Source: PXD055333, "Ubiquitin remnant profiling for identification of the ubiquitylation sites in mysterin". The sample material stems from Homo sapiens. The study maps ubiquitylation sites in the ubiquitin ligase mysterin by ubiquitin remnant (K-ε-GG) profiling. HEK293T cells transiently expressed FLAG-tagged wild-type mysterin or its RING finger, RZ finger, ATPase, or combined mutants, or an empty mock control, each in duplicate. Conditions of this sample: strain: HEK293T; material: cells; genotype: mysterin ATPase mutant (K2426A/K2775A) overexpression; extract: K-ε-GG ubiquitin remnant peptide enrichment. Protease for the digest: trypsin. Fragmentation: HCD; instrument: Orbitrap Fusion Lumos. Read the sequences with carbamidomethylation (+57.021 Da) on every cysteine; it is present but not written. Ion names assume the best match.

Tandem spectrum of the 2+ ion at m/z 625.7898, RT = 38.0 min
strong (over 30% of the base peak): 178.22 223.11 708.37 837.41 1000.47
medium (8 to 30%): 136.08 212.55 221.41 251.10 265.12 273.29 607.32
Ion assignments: {"223.11": "a2+", "1000.47": "y7+", "708.37": "y5+", "837.41": "y6+", "136.08": "Imm-Y", "251.10": "b2+", "607.32": "y4+"}
Rank 1: SYYETSK[+114.0429]MK (prob. 80%) / SYYETSKMK[+114.0429] (prob. 20%)
Localization is not certain.
From protein: Melanoma-associated antigen D2 (MAGED2, Q9UNF1)
Location: 447-455
Organism: Homo sapiens